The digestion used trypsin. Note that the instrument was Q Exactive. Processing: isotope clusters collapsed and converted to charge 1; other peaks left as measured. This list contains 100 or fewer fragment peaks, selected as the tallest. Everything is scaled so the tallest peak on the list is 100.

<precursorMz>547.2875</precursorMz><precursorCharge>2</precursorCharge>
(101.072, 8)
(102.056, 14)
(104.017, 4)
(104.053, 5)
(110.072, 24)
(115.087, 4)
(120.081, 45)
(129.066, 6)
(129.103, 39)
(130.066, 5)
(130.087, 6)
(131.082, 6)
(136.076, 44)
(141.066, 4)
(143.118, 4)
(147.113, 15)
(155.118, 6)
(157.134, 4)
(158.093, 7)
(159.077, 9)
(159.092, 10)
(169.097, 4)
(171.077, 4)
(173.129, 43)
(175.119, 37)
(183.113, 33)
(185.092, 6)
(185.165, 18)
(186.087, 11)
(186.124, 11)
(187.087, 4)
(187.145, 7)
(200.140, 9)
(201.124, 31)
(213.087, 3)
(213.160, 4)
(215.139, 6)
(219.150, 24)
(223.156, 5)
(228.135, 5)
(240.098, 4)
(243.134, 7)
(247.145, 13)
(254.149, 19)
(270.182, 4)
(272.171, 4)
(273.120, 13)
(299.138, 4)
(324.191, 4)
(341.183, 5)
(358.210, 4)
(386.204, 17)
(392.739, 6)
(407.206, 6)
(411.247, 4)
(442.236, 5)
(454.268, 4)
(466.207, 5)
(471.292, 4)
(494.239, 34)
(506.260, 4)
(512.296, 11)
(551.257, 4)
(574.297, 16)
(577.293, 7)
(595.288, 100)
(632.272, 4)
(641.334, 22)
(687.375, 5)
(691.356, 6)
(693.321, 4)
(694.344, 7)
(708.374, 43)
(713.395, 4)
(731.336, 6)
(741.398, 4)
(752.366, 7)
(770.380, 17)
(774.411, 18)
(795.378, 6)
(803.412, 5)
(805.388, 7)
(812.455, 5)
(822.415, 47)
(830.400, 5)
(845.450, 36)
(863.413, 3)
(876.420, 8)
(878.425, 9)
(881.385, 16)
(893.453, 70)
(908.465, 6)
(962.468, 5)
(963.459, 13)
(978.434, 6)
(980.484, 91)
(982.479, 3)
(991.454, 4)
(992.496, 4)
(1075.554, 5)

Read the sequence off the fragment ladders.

Given a precursor m/z of 547.2875 and a charge of 2+, the neutral mass equals 1092.560 Da.

y ladder as read from the C-terminus, with water plus a proton (19.018) as the base:
y1 175.119: +156.101 = R
y3 407.206: +232.087 = maybe M + T; order not shown
y4 494.239: +87.033 = S
y5 595.288: +101.049 = T
y6 708.374: +113.086 = L/I
y7 822.415: +114.041 = N
y8 893.453: +71.038 = A
y9 980.484: +87.031 = S
From the last y ion to the whole peptide (MH+): 113.08 = L/I

b series, N-terminal residue first, counted from a proton (1.007):
b2 201.124: +200.117 = maybe L/I + S, or T + V; order not shown
b4 386.204: +185.080 = maybe A + N, or G + Q; order not shown
b 687.375: +301.171 = an unassigned stretch
Final b -> MH+ less water: 388.18 = an unassigned stretch

Putting the steps together: LSANLTS{232.087}R. This is not a full sequence. Any L could be I.

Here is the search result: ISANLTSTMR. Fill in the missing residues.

232.087 = TM (calculated 232.088)
Whole peptide: calculated 1092.560 Da, measured 1092.560.

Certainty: very strong
Peaks accounted for: {"104.053": "imm(M)", "131.082": "SA-CO internal", "141.066": "SA-H2O internal", "158.093": "y1-NH3", "159.077": "SA internal", "173.129": "a2", "175.119": "y1", "183.113": "b2-H2O", "186.087": "AN internal", "187.145": "LT-CO internal", "200.140": "NL-CO internal", "201.124": "b2", "215.139": "LT internal", "228.135": "NL internal", "254.149": "b3-H2O", "273.120": "SAN internal", "358.210": "a4", "386.204": "b4", "407.206": "y3", "494.239": "y4", "595.288": "y5", "687.375": "b7", "708.374": "y6", "805.388": "y7-NH3", "822.415": "y7", "876.420": "y8-NH3", "893.453": "y8", "962.468": "y9-H2O", "963.459": "y9-NH3", "980.484": "y9"}